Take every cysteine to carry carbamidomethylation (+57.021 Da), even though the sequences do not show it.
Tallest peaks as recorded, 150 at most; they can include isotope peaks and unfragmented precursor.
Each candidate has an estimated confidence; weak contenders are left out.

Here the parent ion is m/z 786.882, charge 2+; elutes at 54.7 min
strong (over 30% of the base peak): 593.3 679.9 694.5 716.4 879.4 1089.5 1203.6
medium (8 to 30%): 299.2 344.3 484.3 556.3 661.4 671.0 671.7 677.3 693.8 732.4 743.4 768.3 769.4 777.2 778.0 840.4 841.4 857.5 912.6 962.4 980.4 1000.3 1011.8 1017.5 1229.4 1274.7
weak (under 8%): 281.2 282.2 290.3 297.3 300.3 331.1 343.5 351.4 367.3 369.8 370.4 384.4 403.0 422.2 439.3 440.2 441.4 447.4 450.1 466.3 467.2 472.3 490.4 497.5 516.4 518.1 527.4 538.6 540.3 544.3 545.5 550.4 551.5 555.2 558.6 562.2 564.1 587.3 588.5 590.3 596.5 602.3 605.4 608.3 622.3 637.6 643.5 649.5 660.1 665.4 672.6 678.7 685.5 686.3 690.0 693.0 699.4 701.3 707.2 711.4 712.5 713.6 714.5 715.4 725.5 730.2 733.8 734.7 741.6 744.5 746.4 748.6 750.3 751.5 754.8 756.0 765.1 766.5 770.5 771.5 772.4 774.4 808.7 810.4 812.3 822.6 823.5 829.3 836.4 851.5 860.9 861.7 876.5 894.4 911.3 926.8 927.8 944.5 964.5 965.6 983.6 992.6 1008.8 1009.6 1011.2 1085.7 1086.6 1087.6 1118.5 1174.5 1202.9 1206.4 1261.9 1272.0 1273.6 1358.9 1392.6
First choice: NALANPLYCPDYR[+6.0201]
Est. probability: 99%
Formula: C63[13C]6H103N19O21S
Explained intensity: 47%
Precursor neutral mass: 1571.749 Da
Order taken from the database: N1-L3, P10-D11
Labelled peaks: 281.2 b3-H2O | 299.2 b3 | 344.3 y2 | 370.4 b4 | 467.2 b5-NH3 | 484.3 b5 | 556.3 y4 | 593.3 y9-H2O^2 | 602.3 y9^2 | 694.5 b7 or y11^2 | 716.4 y5 | 778.0 precursor-H2O^2 | 840.4 b8-NH3 | 841.4 b8-NH3 isotope | 857.5 b8 | 879.4 y6 | 992.6 y7 | 1017.5 b9 | 1089.5 y8 | 1203.6 y9 | 1274.7 y10 | 1392.6 b12

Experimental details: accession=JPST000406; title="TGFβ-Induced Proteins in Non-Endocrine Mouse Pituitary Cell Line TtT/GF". Species sampled: Mus musculus. The sample: strain: TtT/GF; material: cultured cells; silac mix: vehicle (light) and SB431542 TGFβ receptor I inhibitor (heavy); fraction: fraction 7. Peptides were generated by digestion with trypsin. Instrument = LTQ Orbitrap. Fragment masses are of low resolution, good to about 0.5 m/z.